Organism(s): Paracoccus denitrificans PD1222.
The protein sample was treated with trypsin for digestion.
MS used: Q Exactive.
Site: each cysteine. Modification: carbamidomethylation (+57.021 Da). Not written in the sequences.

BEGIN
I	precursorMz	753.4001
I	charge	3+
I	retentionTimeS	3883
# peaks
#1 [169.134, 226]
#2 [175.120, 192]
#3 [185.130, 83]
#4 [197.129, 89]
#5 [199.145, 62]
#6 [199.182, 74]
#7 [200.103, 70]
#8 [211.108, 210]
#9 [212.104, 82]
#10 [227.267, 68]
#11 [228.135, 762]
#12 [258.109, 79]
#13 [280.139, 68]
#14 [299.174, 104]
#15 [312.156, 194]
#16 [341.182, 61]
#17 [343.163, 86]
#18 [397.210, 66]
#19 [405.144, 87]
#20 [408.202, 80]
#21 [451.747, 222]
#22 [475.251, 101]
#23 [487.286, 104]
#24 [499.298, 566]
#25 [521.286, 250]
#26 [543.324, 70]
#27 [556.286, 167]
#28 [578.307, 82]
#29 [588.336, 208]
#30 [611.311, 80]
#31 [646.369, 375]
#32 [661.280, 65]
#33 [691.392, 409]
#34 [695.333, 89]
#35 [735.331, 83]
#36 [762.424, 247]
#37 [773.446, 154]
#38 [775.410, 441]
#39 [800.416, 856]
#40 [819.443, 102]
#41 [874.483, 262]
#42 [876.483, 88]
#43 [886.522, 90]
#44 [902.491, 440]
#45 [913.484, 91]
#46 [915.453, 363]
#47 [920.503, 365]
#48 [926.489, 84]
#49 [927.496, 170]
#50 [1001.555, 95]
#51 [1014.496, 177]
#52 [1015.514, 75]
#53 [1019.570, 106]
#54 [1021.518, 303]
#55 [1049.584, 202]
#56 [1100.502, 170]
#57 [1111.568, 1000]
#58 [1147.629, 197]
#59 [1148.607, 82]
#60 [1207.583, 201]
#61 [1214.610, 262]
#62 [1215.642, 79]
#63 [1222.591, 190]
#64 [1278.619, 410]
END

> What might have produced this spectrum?
AAHAGIGLAGTVQPVDPDLAQEK (secure)

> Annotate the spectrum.
int PV-CO = 169.134; int LA = 185.130; int PV = 197.129; int AQ = 200.103; int VQ = 228.135; int QE = 258.109; b3 = 280.139; int AGIG = 299.174; int PVD = 312.156; int PDLA = 397.210; b5 = 408.202; b11-H2O^2 = 451.747; y4 = 475.251; b6 = 521.286; y10^2 = 556.286; b7 = 578.307; y5 = 588.336; y11-H2O^2 = 611.311; b8 = 691.392; b9 = 762.424; y15-H2O^2 = 775.410; y7 = 800.416; b10 = 819.443; b11-H2O = 902.491; y8 = 915.453; b11 = 920.503; b12-H2O = 1001.555; y9 = 1014.496; b12 = 1019.570; y10 = 1111.568; b13 = 1147.629; y11-NH3 = 1222.591

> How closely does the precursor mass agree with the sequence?
The expected m/z is 753.3974, making the error +3.6 ppm.

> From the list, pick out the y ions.
y4, y5, y7, y8, y9 and y10.